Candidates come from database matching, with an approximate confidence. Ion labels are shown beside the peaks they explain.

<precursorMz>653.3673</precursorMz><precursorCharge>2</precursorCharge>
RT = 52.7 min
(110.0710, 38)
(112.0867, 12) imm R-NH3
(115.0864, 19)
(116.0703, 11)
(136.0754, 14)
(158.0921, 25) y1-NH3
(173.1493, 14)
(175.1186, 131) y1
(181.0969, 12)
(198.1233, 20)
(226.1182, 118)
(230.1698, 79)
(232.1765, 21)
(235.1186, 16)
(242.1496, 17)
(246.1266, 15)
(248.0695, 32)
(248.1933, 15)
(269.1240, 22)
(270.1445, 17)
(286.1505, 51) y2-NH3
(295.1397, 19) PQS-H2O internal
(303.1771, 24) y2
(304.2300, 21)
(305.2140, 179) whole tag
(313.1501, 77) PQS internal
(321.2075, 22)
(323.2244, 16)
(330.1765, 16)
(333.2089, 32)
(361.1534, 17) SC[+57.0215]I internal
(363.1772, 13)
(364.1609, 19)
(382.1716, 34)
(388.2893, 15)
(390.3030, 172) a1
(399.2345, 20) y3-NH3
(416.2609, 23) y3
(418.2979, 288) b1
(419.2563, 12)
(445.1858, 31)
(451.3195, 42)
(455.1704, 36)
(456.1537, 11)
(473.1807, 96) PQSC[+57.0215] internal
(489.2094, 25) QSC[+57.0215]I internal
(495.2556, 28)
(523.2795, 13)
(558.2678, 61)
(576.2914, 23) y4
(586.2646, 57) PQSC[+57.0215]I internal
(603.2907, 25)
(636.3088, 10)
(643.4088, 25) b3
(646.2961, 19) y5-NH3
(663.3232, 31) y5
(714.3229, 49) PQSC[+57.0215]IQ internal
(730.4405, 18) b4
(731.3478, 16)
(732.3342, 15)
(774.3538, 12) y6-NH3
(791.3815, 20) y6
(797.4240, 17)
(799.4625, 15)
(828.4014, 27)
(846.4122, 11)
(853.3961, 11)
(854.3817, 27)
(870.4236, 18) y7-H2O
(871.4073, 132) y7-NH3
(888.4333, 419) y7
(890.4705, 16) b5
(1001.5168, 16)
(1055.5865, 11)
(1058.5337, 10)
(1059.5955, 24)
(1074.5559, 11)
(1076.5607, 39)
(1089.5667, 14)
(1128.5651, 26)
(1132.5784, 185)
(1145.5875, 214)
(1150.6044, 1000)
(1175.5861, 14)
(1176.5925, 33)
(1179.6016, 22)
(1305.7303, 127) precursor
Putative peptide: [+304.2071]-IPQSC[+57.0215]IQR [firm, 99%]
Modified residues: a TMTpro tag on the N-terminus and carbamidomethylation on C5
Calculated monoisotopic mass: 1304.7195 Da
Error: +0.4 ppm
Explained intensity: 44%
Cleavages seen: 7 of 7
Precursor neutral mass: 1304.720 Da
Stretches of unproven order: none

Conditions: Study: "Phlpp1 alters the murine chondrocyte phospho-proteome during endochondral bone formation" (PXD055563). The origin of the sample is Mus musculus. Sample conditions: material: chondrocytes; extract: total protein (unenriched); fraction: 05. Peptides were generated by digestion with trypsin. Spectrometer: Orbitrap Fusion Lumos.